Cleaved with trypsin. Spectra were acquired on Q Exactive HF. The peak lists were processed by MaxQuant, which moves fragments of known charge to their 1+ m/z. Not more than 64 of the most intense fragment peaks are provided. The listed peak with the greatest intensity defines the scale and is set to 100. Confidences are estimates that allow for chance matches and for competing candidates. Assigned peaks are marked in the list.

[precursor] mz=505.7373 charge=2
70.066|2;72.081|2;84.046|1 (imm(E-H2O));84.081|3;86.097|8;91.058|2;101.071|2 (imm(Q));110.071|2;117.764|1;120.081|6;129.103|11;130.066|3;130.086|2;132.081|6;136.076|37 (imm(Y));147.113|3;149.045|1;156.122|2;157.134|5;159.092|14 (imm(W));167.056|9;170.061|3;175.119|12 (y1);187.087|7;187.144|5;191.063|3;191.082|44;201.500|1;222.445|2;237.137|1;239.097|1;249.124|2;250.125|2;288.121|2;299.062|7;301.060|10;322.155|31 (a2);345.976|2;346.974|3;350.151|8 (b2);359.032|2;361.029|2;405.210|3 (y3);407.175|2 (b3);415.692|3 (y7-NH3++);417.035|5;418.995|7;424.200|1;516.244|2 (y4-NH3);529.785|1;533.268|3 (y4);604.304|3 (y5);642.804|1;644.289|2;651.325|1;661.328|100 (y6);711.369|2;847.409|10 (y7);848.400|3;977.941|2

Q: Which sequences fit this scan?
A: YWGAQTER - 0.99

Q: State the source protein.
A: fumarate hydratase (BJF96_g5367, A0A2J8D115), residues 62 to 69.

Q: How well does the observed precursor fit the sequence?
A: The m/z calculates to 505.7381, so the error is -1.7 ppm.